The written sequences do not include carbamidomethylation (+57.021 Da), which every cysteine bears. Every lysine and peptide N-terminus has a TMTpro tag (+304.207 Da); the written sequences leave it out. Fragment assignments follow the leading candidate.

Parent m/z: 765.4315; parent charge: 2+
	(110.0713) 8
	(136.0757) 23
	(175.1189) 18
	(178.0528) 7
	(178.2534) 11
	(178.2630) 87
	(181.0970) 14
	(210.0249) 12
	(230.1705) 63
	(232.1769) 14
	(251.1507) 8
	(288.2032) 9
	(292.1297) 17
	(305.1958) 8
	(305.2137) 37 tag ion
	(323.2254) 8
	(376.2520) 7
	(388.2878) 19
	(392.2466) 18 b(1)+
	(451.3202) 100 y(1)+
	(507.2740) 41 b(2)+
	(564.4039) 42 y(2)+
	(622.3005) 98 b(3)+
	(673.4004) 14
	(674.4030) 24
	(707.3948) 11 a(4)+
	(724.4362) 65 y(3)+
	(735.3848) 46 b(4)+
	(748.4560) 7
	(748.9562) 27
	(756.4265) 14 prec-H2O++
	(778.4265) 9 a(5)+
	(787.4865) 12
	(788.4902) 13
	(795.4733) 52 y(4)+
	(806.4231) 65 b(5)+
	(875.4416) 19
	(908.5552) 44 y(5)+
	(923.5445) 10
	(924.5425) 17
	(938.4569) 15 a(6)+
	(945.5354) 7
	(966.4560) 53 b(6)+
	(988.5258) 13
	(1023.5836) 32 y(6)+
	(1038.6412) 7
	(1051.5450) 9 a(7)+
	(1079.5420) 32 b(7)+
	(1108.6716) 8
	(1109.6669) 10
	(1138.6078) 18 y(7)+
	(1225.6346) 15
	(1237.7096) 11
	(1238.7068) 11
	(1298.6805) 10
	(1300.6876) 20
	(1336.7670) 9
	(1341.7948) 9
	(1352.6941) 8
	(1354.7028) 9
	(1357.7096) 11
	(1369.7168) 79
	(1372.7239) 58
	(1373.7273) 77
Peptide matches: {"SDDLACLK": "99%"}
Elemental formula: C53[13C]14H114N12[15N]4O21S
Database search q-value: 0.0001
From protein: NAD-dependent protein lipoamidase sirtuin-4, mitochondrial (Sirt4, Q8R216)
Species: Mus musculus
Precursor neutral mass: 1528.848 Da
Residues whose order the peaks leave open: none

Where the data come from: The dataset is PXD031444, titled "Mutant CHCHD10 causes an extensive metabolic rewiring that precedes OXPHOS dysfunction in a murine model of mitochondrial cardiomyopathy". Material from Mus musculus was analysed. Recorded for this sample: material: heart. Proteolysis: trypsin. Tandem mass spectra were obtained on Orbitrap Fusion Lumos by means of HCD fragmentation.